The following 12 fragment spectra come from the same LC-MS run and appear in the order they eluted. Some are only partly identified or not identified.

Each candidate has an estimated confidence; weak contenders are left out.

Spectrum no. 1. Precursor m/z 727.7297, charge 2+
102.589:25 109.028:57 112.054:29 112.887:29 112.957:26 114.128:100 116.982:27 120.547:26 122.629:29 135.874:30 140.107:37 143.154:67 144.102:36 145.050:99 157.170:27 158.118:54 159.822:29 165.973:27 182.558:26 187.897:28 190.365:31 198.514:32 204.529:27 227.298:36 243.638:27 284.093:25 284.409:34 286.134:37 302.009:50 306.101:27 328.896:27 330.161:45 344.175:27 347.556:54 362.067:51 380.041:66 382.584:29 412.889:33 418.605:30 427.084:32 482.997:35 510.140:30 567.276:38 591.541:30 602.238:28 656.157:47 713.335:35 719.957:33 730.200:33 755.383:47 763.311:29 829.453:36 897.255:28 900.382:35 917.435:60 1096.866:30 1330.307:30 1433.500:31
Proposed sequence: unknown

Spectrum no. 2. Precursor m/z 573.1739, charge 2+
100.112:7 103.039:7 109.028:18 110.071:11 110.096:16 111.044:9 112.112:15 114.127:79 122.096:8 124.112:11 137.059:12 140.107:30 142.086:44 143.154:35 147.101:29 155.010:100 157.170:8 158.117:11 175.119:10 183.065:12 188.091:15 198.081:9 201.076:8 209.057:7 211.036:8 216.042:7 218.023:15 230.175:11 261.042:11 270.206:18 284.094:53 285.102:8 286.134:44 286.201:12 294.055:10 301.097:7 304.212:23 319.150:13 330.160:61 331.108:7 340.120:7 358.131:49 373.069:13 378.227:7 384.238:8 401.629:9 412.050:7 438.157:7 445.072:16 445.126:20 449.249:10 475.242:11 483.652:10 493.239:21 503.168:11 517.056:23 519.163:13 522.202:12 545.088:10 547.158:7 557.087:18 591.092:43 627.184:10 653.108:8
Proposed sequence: no reliable match

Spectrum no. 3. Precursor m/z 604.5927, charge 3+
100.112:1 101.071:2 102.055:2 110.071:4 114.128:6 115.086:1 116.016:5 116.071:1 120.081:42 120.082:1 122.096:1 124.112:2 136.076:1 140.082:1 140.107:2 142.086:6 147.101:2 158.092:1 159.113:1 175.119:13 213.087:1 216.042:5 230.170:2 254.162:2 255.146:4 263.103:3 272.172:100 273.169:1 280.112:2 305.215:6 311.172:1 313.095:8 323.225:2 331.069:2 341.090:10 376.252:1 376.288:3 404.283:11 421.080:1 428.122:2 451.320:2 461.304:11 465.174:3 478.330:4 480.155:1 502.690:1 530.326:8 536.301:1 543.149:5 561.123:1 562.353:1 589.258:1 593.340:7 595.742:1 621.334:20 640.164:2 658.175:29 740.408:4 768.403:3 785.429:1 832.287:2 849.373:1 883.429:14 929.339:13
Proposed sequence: [TMTpro]-VGC[Carbamidomethyl]FDPY[Phospho]SDDPR, 99%
Modified residues: a TMTpro tag on the N-terminus, carbamidomethylation on C3 and phosphorylation on Y7
Chemical formula: C69[13C]7H112N17[15N]2O28PS
Intensity explained: 82%
Species: Homo sapiens
Assigned peaks: 272.172: y_2, 120.081: immonium F, 658.175: PY[Phospho]SDD internal, 621.334: b_3, 883.429: b_5, 175.119: y_1, 929.339: y_7, 461.304: b_2, 404.283: b_1, 341.090: PY[Phospho] internal, 313.095: PY[Phospho]-28 internal, 593.340: a_3, 305.215: cleaved tag, 543.149: DPY[Phospho]S internal, 216.042: immonium Y(ph), 255.146: y_2-17, 740.408: a_4, 376.288: a_1, 768.403: b_4, 263.103: FD internal, 465.174: y_7^2+, 254.162: y_2-18, 832.287: y_6, 331.069: Y[Phospho]S internal, 428.122: PY[Phospho]S internal, 158.092: y_1-17, 589.258: y_5, 136.076: immonium Y, 561.123: Y[Phospho]SDD internal, 480.155: GC[Carbamidomethyl]FD internal, 213.087: DP internal

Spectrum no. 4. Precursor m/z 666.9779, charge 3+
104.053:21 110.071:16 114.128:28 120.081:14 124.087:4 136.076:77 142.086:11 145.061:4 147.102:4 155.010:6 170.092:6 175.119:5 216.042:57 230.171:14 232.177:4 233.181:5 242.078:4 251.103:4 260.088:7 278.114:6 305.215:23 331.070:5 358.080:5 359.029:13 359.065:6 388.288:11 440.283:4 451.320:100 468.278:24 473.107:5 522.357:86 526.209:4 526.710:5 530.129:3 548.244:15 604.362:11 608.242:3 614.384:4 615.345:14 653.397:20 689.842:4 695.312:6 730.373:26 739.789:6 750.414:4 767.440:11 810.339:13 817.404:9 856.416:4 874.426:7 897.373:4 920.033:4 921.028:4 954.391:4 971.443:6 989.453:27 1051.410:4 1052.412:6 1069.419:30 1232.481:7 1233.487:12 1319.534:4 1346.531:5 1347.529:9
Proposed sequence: [TMTpro]-YFDSGDY[Phospho]NMAK[TMTpro], 95%
Modified residues: a TMTpro tag on the N-terminus, phosphorylation on Y7 and a TMTpro tag on K11
Chemical formula: C74[13C]14H130N15[15N]4O29PS
Intensity explained: 67%
Assigned peaks: 451.320: y_1, 522.357: y_2, 136.076: immonium Y, 216.042: immonium Y(ph), 989.453: b_6, 730.373: b_3, 468.278: b_1, 305.215: cleaved tag, 104.053: immonium M, 653.397: y_3, 120.081: immonium F, 615.345: b_2, 767.440: y_4, 817.404: b_4, 260.088: DSG internal, 874.426: b_5, 1232.481: b_7, 359.065: DY[Phospho] internal, 971.443: b_6-18, 1346.531: b_8, 331.070: DY[Phospho]-28 internal, 358.080: Y[Phospho]N internal, 473.107: DY[Phospho]N internal, 440.283: a_1, 145.061: SG internal, 750.414: y_4-17, 242.078: DSG-18 internal, 856.416: b_5-18, 530.129: GDY[Phospho]N internal

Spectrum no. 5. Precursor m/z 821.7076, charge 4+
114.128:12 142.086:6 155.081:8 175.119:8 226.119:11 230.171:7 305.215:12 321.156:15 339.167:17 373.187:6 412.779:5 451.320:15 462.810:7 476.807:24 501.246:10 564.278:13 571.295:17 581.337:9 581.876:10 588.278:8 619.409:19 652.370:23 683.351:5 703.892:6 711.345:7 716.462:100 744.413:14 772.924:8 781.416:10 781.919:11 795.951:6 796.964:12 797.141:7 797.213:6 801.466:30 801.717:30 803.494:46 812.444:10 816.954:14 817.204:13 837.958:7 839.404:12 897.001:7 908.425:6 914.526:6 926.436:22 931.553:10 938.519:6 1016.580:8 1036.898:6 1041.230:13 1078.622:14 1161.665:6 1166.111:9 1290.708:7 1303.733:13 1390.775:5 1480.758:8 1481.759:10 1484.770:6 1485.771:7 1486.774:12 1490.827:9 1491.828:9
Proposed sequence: unassigned

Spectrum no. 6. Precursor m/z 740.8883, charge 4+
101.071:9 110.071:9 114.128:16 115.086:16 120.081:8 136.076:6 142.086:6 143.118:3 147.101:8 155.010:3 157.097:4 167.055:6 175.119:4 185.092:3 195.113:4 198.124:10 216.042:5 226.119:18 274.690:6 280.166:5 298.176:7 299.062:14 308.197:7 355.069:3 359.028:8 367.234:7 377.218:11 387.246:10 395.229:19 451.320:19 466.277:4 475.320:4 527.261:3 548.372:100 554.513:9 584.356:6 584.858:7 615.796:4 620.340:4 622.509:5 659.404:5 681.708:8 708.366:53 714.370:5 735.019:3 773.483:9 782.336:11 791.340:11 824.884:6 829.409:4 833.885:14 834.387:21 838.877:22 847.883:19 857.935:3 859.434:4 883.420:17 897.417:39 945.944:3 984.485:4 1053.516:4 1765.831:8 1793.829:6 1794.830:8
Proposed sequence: [TMTpro]-MESMNRPY[Phospho]TSLVPPLSPQPK[TMTpro], 90%
Modified residues: a TMTpro tag on the N-terminus, phosphorylation on Y8 and a TMTpro tag on K20
Chemical formula: C116[13C]14H213N28[15N]4O39PS2
Intensity explained: 58%
Species: Homo sapiens
Assigned peaks: 548.372: y_2, 897.417: b_5, 838.877: b_11-18^2+, 451.320: y_1, 395.229: PPLS internal, 847.883: b_11^2+, 226.119: PQ internal, 791.340: b_10^2+, 782.336: b_10-18^2+, 387.246: y_4^2+, 198.124: PQ-28 internal, 773.483: y_4, 101.071: immonium Q, 1794.830: b_12 isotope, 1765.831: a_12, 584.858: y_8^2+ isotope, 298.176: PLS internal, 308.197: PPL internal, 274.690: y_2^2+, 584.356: y_8^2+, 1793.829: b_12, 136.076: immonium Y, 280.166: PLS-18 internal, 216.042: immonium Y(ph), 659.404: y_3-17, 620.340: PPLSPQ internal, 157.097: SP-28 internal, 195.113: PP internal, 1053.516: b_6, 527.261: b_6^2+, 945.944: b_13^2+, 185.092: SP internal

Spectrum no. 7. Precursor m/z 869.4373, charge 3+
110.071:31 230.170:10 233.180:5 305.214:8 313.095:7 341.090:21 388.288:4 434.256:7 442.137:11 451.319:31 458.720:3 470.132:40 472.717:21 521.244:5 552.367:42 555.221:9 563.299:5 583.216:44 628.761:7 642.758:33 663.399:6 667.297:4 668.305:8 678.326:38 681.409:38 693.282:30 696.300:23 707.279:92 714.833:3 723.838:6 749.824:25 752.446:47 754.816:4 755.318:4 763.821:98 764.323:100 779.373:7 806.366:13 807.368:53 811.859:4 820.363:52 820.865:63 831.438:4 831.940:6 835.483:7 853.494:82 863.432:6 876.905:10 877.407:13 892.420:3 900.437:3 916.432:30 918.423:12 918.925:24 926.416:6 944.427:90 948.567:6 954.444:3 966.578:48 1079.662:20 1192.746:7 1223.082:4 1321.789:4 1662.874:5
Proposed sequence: no reliable match

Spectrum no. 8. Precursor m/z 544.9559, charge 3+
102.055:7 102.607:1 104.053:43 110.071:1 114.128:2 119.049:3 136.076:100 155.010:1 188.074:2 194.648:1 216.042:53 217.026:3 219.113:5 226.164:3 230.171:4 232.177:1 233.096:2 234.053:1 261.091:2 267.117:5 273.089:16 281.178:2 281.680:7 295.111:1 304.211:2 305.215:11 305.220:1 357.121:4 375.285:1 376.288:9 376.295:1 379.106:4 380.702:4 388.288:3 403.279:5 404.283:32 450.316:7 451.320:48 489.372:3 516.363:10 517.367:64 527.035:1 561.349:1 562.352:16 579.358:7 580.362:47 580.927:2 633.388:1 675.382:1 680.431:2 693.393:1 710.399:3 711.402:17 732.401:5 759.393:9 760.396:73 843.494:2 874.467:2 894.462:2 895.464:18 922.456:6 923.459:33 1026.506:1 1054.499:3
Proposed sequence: unidentified

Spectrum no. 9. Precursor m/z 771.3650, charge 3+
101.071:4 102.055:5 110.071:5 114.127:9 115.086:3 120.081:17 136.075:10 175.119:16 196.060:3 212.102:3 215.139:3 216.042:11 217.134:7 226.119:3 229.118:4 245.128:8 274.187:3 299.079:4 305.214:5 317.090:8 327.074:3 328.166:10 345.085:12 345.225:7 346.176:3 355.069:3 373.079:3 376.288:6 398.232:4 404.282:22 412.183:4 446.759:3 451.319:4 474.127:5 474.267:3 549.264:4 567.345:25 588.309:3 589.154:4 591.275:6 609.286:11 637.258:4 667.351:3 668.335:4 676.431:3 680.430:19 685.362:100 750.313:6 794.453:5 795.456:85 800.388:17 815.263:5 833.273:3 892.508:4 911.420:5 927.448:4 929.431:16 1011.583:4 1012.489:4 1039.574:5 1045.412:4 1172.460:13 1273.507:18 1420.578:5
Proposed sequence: [TMTpro]-VYIDPFTY[Phospho]EDPNEAVR, 99%
Modified residues: a TMTpro tag on the N-terminus and phosphorylation on Y8
Chemical formula: C96[13C]7H152N21[15N]2O35P
Intensity explained: 85%
Assigned peaks: 685.362: y_6, 795.456: b_4, 567.345: b_2, 404.282: b_1, 680.430: b_3, 1273.507: y_10, 120.081: immonium F, 800.388: y_7, 175.119: y_1, 929.431: y_8, 1172.460: y_9, 345.085: TY[Phospho] internal, 216.042: immonium Y(ph), 136.075: immonium Y, 328.166: PFT-18 internal, 317.090: TY[Phospho]-28 internal, 245.128: PF internal, 217.134: PF-28 internal, 345.225: y_3, 376.288: a_1, 750.313: y_12-18^2+, 1420.578: y_11, 102.055: immonium E, 474.127: TY[Phospho]E internal, 1039.574: b_6, 911.420: y_8-18, 305.214: cleaved tag, 412.183: PNEA internal, 589.154: TY[Phospho]ED internal, 1011.583: a_6, 229.118: ID internal, 637.258: y_10^2+, 668.335: y_6-17, 892.508: b_5, 274.187: y_2, 373.079: Y[Phospho]E internal, 346.176: PFT internal, 327.074: TY[Phospho]-18 internal, 474.267: y_4, 588.309: y_5, 212.102: PN internal, 355.069: Y[Phospho]E-18 internal, 833.273: PFTY[Phospho]ED internal, 667.351: y_6-18

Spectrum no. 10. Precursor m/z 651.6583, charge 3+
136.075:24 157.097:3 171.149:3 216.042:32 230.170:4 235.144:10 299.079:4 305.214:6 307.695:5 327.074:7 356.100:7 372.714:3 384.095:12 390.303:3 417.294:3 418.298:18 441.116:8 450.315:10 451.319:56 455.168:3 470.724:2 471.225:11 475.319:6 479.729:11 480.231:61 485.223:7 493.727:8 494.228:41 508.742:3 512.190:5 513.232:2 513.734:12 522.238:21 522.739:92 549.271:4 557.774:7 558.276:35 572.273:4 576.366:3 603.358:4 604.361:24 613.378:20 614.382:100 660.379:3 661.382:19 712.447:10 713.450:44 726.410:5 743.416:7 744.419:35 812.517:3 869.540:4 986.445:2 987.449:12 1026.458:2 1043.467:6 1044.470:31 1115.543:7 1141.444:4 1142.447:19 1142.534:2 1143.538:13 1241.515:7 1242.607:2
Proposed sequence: no reliable match

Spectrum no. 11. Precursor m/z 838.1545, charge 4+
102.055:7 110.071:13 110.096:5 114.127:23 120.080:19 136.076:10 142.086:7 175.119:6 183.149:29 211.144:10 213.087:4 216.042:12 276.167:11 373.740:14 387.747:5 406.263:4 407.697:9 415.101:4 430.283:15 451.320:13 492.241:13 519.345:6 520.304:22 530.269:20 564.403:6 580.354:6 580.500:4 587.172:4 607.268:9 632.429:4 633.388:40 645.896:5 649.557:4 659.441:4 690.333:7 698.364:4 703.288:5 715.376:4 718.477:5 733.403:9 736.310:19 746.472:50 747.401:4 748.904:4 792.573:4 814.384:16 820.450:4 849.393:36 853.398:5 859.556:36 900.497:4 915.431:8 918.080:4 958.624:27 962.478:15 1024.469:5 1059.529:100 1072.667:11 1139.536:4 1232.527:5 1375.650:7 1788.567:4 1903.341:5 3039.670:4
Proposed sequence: [TMTpro]-SQLLLVNSTQDNNY[Phospho]GC[Carbamidomethyl]VPLLEDSETR, 85%; else [TMTpro]-SQLLLVNST[Phospho]QDNNYGC[Carbamidomethyl]VPLLEDSETR, 10%
These differ only in where the modification sits.
Modified residues: a TMTpro tag on the N-terminus, phosphorylation on Y14 and carbamidomethylation on C16
Chemical formula: C132[13C]7H227N36[15N]2O53PS
Intensity explained: 63%
Species: Homo sapiens
Assigned peaks, assuming the first: 1059.529: y_9, 746.472: b_4, 633.388: b_3, 849.393: y_7, 859.556: b_5, 183.149: PL-28 internal, 958.624: b_6, 520.304: b_2, 530.269: y_9^2+, 736.310: y_6, 962.478: y_8, 492.241: y_4, 216.042: immonium Y(ph), 276.167: y_2, 1072.667: b_7, 211.144: PL internal, 136.076: immonium Y, 607.268: y_5, 1375.650: y_12, 102.055: immonium E, 175.119: y_1, 718.477: a_4, 415.101: NY[Phospho]G internal

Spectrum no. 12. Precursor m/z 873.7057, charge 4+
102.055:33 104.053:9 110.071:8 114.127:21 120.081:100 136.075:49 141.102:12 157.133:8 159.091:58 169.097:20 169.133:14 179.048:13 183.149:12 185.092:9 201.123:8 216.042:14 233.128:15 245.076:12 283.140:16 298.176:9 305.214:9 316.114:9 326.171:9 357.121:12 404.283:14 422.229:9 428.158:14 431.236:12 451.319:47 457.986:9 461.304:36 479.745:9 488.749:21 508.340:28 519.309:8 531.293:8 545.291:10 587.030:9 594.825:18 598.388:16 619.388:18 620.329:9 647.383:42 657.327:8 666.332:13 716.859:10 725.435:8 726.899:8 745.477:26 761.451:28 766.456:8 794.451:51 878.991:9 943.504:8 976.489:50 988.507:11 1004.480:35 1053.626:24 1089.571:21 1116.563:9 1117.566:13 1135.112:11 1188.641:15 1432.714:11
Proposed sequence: [TMTpro]-VDLIY[Phospho]QNTTAMTIYENLAPVTTFGK[TMTpro], 90%
Modified residues: a TMTpro tag on the N-terminus, phosphorylation on Y5 and a TMTpro tag on K25
Chemical formula: C143[13C]14H250N31[15N]4O49PS
Intensity explained: 34%
Species: Homo sapiens
Assigned peaks: 120.081: immonium F, 136.075: immonium Y, 451.319: y_1, 102.055: immonium E, 508.340: y_2, 745.477: b_4, 1053.626: y_7, 216.042: immonium Y(ph), 404.283: b_1, 988.507: b_5, 1432.714: b_9, 305.214: cleaved tag, 298.176: PVT internal, 878.991: y_13^2+, 104.053: immonium M, 1116.563: b_6, 519.309: b_2

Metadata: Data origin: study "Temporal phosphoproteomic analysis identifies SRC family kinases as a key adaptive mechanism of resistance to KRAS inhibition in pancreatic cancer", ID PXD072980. Derived from Homo sapiens. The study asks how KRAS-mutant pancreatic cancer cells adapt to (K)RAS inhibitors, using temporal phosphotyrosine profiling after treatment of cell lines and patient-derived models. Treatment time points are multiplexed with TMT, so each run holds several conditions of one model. The sample: strain: Panc 04.03; material: pancreatic cancer cells. Proteins were subjected to digestion with trypsin. For these measurements the instrument was Orbitrap Exploris 480 and fragmentation was done by HCD.